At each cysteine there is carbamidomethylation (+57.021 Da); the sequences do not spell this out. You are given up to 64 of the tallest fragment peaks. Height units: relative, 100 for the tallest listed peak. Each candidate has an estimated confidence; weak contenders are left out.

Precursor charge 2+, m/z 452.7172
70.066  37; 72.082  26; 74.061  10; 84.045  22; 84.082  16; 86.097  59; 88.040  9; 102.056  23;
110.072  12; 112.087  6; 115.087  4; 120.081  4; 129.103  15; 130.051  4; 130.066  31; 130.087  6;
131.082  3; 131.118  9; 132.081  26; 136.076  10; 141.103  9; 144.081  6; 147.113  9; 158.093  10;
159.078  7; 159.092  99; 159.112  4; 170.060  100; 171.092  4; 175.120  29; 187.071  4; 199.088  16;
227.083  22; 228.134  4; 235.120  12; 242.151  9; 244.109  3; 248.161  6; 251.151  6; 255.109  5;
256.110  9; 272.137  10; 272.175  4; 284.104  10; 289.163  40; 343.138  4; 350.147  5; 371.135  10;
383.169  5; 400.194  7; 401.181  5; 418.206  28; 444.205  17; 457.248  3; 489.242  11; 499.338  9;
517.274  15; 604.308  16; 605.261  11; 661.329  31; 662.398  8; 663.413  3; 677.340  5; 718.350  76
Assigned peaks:
y1	175.120
y2	289.163
y3	418.206
y4	517.274
y5	604.308
y6	661.329
y7	718.350
b2	244.109
y1-NH3	158.093
y2-NH3	272.137
y3-H2O	400.194
y3-NH3	401.181
precursor-NH3++	444.205
imm. V	72.082
imm. E-H2O	84.045
imm. E	102.056
imm. R-NH3	112.087
imm. W	159.092
Top hit: WGGSVENR
Reliability: very strong, 99%
Alternative assignments: none found
Precursor error: -0.0 ppm
Matched intensity: 45%
Bond coverage: 7 of 7
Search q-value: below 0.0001
Precursor neutral mass: 903.420 Da
Order not shown by the fragments: none

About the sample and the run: The biological material was derived from Fusarium graminearum. Enzymatic digestion was performed using trypsin. Note that the instrument was Q Exactive.